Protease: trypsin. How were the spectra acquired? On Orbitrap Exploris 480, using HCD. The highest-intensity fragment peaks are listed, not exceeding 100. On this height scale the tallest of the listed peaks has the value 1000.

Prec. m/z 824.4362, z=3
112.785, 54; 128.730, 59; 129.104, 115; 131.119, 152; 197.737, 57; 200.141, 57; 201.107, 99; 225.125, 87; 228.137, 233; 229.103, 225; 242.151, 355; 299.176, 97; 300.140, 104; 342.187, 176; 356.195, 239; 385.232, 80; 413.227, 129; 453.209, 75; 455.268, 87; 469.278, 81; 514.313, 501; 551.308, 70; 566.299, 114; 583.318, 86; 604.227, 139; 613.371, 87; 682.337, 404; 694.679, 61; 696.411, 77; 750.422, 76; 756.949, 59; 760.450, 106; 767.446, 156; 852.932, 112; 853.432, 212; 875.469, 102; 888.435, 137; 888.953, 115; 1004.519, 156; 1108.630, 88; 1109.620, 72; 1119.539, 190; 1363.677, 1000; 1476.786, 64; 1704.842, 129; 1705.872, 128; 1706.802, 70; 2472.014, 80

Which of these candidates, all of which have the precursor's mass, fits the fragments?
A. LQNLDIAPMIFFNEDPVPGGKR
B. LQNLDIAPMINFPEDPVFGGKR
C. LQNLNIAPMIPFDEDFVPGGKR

C, that is, LQNLNIAPMIPFDEDFVPGGKR. Matched b and y ions per candidate: 7 for A, 7 for B and 18 for C.

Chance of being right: 99%
Peak identities: 1363.677 = y12; 514.313 = y5; 682.337 = y12^2+; 242.151 = b2; 356.195 = b3; 228.137 = int. NL; 229.103 = int. PM; 853.432 = y15^2+ isotope; 1119.539 = y10; 342.187 = int. PMI; 1004.519 = y9; 767.446 = b7; 604.227 = int. PFDED; 888.435 = y16^2+; 413.227 = int. IAPM; 1704.842 = y15; 566.299 = b5-NH3; 852.932 = y15^2+; 760.450 = y7; 300.140 = int. APM; 875.469 = y8; 201.107 = int. PM-CO; 1108.630 = b10; 225.125 = b2-NH3; 613.371 = y6; 583.318 = b5; 469.278 = b4; 696.411 = b6; 750.422 = b7-NH3; 200.141 = int. NL-CO